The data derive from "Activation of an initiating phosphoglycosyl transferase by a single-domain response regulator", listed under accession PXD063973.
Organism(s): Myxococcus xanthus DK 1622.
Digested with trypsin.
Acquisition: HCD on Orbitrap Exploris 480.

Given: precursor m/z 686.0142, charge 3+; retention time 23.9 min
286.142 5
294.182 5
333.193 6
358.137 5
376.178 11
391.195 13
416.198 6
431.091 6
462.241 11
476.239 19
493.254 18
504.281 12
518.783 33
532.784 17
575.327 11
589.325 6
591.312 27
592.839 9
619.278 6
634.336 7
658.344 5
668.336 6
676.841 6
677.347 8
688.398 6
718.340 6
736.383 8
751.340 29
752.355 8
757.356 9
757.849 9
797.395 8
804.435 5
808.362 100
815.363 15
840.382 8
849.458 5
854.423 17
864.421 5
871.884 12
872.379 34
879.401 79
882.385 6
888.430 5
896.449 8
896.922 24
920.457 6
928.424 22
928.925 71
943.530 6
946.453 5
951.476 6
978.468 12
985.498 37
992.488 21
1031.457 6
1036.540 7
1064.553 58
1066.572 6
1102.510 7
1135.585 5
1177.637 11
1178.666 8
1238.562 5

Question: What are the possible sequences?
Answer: LSQPHAYGPLLAGC(+57.02)SLSER
Probability: 99%
Runners-up: none close

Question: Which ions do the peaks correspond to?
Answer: 376.178 = y6++ | 391.195 = y3 | 476.239 = b9++ | 504.281 = y4 | 532.784 = b10++ | 589.325 = b11++ | 591.312 = y5 | 634.336 = b6 | 751.340 = y6 | 797.395 = b7 | 808.362 = y7 | 854.423 = b8 | 864.421 = y16++ | 879.401 = y8 | 951.476 = b9 | 992.488 = y9 | 1064.553 = b10 | 1177.637 = b11

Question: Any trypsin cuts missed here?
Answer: None were missed.

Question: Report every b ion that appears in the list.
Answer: b6, b7, b8, b9, b10 and b11.

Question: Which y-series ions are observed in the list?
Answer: y3, y4, y5, y6, y7, y8, y9 and y16.